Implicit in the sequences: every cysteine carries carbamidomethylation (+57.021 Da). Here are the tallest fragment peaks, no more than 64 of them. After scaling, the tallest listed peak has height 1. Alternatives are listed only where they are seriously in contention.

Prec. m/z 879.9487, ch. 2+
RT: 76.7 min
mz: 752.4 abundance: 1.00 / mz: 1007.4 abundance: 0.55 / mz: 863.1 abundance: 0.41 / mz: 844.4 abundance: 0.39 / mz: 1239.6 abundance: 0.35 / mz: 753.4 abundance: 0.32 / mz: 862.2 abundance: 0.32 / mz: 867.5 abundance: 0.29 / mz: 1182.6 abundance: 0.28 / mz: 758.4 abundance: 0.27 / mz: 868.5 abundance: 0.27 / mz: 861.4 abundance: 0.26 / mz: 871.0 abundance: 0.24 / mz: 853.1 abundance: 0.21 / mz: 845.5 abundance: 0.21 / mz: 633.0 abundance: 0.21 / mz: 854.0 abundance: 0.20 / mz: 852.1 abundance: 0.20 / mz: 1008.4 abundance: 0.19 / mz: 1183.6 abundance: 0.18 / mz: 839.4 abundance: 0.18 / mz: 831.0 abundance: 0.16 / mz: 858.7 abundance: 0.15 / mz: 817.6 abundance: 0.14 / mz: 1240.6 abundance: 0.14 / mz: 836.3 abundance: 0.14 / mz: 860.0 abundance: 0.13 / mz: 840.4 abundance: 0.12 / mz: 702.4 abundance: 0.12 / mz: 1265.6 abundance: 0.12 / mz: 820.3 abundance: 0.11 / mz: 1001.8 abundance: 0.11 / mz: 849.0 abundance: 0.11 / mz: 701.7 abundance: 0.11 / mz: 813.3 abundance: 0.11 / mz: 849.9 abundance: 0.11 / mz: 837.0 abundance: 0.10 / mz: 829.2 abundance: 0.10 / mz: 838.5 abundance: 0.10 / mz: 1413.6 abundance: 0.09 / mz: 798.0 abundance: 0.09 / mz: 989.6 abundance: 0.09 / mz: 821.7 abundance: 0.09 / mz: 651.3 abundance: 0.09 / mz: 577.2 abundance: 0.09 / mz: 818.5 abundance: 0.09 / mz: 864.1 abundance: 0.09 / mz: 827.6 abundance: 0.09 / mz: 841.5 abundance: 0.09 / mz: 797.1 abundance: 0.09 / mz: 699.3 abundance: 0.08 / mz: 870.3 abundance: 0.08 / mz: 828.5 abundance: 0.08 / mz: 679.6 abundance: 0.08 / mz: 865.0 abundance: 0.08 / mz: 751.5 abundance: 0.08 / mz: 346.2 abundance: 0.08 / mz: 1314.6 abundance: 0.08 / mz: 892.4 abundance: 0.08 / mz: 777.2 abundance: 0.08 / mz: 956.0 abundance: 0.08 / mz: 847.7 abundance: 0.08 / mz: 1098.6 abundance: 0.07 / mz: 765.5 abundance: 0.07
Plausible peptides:
1. GWLYGPFADPPIVGNR, 99%
PTMs: none; Formula: C84H119N21O21; Monoisotopic mass: 1757.8889 Da; Error: -3.5 ppm; Cleavages seen: 7 of 15; Precursor neutral mass: 1757.883 Da
Ion assignments:
mz: 752.4 abundance: 1.00 ion: y7+ / mz: 1007.4 abundance: 0.55 ion: b9+ / mz: 863.1 abundance: 0.41 ion: ? / mz: 844.4 abundance: 0.39 ion: ? / mz: 1239.6 abundance: 0.35 ion: y12+ / mz: 753.4 abundance: 0.32 ion: y7+ 13C / mz: 862.2 abundance: 0.32 ion: ? / mz: 867.5 abundance: 0.29 ion: y8+ / mz: 1182.6 abundance: 0.28 ion: y11+ / mz: 758.4 abundance: 0.27 ion: y14++ / mz: 868.5 abundance: 0.27 ion: ? / mz: 861.4 abundance: 0.26 ion: ? / mz: 871.0 abundance: 0.24 ion: prec-H2O++ / mz: 853.1 abundance: 0.21 ion: ? / mz: 845.5 abundance: 0.21 ion: ? / mz: 633.0 abundance: 0.21 ion: ? / mz: 854.0 abundance: 0.20 ion: ? / mz: 852.1 abundance: 0.20 ion: ? / mz: 1008.4 abundance: 0.19 ion: b9+ 13C / mz: 1183.6 abundance: 0.18 ion: y11+ 13C / mz: 839.4 abundance: 0.18 ion: ? / mz: 831.0 abundance: 0.16 ion: ? / mz: 858.7 abundance: 0.15 ion: ? / mz: 817.6 abundance: 0.14 ion: ? / mz: 1240.6 abundance: 0.14 ion: y12+ 13C / mz: 836.3 abundance: 0.14 ion: ? / mz: 860.0 abundance: 0.13 ion: ? / mz: 840.4 abundance: 0.12 ion: ? / mz: 702.4 abundance: 0.12 ion: ? / mz: 1265.6 abundance: 0.12 ion: ? / mz: 820.3 abundance: 0.11 ion: ? / mz: 1001.8 abundance: 0.11 ion: ? / mz: 849.0 abundance: 0.11 ion: ? / mz: 701.7 abundance: 0.11 ion: ? / mz: 813.3 abundance: 0.11 ion: ? / mz: 849.9 abundance: 0.11 ion: ? / mz: 837.0 abundance: 0.10 ion: ? / mz: 829.2 abundance: 0.10 ion: ? / mz: 838.5 abundance: 0.10 ion: ? / mz: 1413.6 abundance: 0.09 ion: b13+ / mz: 798.0 abundance: 0.09 ion: ? / mz: 989.6 abundance: 0.09 ion: ? / mz: 821.7 abundance: 0.09 ion: ? / mz: 651.3 abundance: 0.09 ion: ? / mz: 577.2 abundance: 0.09 ion: b5+ / mz: 818.5 abundance: 0.09 ion: ? / mz: 864.1 abundance: 0.09 ion: ? / mz: 827.6 abundance: 0.09 ion: ? / mz: 841.5 abundance: 0.09 ion: ? / mz: 797.1 abundance: 0.09 ion: ? / mz: 699.3 abundance: 0.08 ion: ? / mz: 870.3 abundance: 0.08 ion: ? / mz: 828.5 abundance: 0.08 ion: ? / mz: 679.6 abundance: 0.08 ion: ? / mz: 865.0 abundance: 0.08 ion: ? / mz: 751.5 abundance: 0.08 ion: ? / mz: 346.2 abundance: 0.08 ion: y3+ / mz: 1314.6 abundance: 0.08 ion: b12+ / mz: 892.4 abundance: 0.08 ion: b8+ / mz: 777.2 abundance: 0.08 ion: ? / mz: 956.0 abundance: 0.08 ion: ? / mz: 847.7 abundance: 0.08 ion: ? / mz: 1098.6 abundance: 0.07 ion: ? / mz: 765.5 abundance: 0.07 ion: ?

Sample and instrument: Digestion enzyme: trypsin. For these spectra the fragmentation method was CID. Fragment m/z values are accurate only to about 0.5.